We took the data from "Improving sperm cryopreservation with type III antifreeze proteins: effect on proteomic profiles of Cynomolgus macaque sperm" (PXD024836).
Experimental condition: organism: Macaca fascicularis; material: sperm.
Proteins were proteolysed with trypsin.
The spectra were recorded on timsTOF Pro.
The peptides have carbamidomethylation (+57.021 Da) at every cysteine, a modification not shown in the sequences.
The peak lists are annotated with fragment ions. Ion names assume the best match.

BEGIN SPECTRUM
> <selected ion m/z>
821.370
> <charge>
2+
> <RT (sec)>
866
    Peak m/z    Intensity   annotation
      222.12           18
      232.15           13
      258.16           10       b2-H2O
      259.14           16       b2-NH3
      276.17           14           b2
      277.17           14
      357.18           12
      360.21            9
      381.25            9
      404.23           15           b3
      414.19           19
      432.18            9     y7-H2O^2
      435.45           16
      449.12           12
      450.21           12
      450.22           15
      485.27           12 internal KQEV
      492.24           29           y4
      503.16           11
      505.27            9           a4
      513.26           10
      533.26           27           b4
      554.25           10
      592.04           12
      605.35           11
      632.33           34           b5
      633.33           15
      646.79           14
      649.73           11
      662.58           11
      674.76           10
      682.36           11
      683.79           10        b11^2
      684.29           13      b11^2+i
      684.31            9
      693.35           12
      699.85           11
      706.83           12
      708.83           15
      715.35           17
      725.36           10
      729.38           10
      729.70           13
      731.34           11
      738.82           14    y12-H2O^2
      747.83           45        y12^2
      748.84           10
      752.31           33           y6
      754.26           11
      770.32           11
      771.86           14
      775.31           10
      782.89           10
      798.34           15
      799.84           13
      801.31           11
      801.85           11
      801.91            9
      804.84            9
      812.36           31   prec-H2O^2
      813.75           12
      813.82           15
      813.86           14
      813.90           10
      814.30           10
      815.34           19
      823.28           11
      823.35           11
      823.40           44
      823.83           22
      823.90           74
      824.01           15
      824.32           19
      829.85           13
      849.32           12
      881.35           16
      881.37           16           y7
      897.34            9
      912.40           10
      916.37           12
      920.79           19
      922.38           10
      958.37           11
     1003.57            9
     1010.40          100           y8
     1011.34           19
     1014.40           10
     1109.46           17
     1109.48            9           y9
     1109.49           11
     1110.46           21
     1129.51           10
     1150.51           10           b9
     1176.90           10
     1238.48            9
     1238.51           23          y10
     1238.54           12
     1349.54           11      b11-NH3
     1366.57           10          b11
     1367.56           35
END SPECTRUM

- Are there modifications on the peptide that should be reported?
  Nope.

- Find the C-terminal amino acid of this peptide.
  Residue: arginine (R).

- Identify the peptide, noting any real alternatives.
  {"FKQEVEEMEESTR": "99%"}

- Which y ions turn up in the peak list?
  y4, y6, y7, y8, y9, y10 and y12.

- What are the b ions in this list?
  b2, b3, b4, b5, b9 and b11.

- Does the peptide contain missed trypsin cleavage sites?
  Total missed: 1 (after K2).